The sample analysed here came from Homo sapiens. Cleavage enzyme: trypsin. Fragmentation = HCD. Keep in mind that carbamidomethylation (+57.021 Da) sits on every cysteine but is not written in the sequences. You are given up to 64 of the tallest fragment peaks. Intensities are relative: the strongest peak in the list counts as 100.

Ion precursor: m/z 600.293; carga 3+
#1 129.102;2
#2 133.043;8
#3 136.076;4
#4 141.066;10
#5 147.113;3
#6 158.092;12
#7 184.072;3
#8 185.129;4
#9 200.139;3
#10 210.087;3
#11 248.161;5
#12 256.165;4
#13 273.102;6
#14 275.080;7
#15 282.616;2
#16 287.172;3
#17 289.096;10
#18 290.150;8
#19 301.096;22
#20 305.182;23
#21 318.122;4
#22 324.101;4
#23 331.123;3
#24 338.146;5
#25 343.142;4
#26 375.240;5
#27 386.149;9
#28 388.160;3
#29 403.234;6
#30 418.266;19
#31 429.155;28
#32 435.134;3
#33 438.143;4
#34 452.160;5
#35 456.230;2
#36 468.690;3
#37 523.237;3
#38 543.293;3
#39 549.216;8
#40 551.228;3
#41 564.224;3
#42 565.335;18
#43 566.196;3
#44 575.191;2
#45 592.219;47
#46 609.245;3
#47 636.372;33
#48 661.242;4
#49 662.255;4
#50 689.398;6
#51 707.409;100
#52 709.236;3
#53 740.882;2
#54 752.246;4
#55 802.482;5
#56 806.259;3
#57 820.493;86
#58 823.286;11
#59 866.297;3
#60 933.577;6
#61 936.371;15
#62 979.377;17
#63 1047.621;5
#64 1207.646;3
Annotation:
- y(1) +K, 147.113
- y(2) +T, 248.161
- y(3) +G, 305.182
- y(4) +I, 418.266
- y(5) +F, 565.335
- y(6) +A, 636.372
- y(7) +A, 707.409
- y(8) +I, 820.493
- y(9) +I, 933.577
- y(10) +N, 1047.621
- y(11) +C, 1207.646
- b(1) +[+43.0058]-P, 141.066
- b(2) +C, 301.096
- b(3) +Q, 429.155
- b(4) +Y, 592.219
- b(5) +C, 752.246
- b(6) +N, 866.297
- b(7) +I, 979.377
- y(1)-H2O, 129.102
- y(3)-H2O, 287.172
- y(7)-H2O, 689.398
- y(8)-H2O, 802.482
- y(13)-H2O 2+, 740.882
- b(4)-NH3, 575.191
- a(2), 273.102
- a(4), 564.224
- internal IA, 185.129
- internal IAA, 256.165
- internal CN, 275.080
- internal CQ, 289.096
- internal AAF, 290.150
- internal YC, 324.101
- internal IAAF, 403.234
- internal YCN, 438.143
- internal CQY, 452.160
- internal YCNI, 551.228
- imm. C(cam), 133.043
- imm. Y, 136.076
Interpretation: [+43.0058]-PCQYCNIIAAFIGTK (prob. 99%)
Modifications: carbamylation on the N-terminus; Theoretical neutral mass: 1797.8542 Da; Backbone bonds with an ion: 14 of 14; From protein: Protein FAM76B (FAM76B, Q5HYJ3); Residues: 72-86; Stretches of unproven order: none